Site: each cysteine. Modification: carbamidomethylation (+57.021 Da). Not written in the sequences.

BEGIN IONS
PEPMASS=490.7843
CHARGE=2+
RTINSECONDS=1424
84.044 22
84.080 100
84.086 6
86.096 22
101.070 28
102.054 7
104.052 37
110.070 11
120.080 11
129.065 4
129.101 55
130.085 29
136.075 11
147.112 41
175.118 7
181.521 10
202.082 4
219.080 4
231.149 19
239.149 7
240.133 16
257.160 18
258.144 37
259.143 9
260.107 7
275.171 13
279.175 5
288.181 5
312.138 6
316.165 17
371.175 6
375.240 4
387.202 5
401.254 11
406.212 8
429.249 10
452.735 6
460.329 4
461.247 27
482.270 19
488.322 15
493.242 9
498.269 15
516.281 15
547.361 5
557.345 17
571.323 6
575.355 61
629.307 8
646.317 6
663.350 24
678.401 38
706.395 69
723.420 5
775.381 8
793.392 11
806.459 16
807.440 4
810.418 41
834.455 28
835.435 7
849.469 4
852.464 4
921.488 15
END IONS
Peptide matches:
1) K(+42.05)FGLSMQK (confidence 90%)
Theoretical neutral mass: 979.5525 Da; Explained intensity: 74%; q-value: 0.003; Protein match: Formin FRM1 (FRM1, S8F5G6); Precursor neutral mass: 979.554 Da; Residues the ladder does not order: none
Interpreted peaks: immonium Q-NH3 (84.044); immonium K-NH3 (84.080); immonium L/I (86.096); immonium Q (101.070); immonium M (104.052); immonium F (120.080); y1-H2O (129.101); y1-NH3 (130.085); y1 (147.112); int(SM) (219.080); y2-H2O (257.160); y2-NH3 (258.144); int(MQ) (260.107); y2 (275.171); b5-H2O(2+) (279.175); b5(2+) (288.181); b3 (375.240); y3 (406.212); a4 (460.329); prec-NH3(2+) (482.270); b4 (488.322); y4 (493.242); a5 (547.361); b5-H2O (557.345); b5 (575.355); y6-NH3 (646.317); y6 (663.350); a6 (678.401); b6 (706.395); y7-NH3 (793.392); a7 (806.459); y7 (810.418); b7 (834.455)

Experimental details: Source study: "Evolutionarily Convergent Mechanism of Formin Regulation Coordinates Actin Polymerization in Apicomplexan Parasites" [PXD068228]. Taxon: Toxoplasma gondii ME49. Recorded for this sample: strain: ME49; extract: in-gel tryptic digest. Enzymatic digestion was performed using trypsin. Data were collected on Orbitrap Eclipse.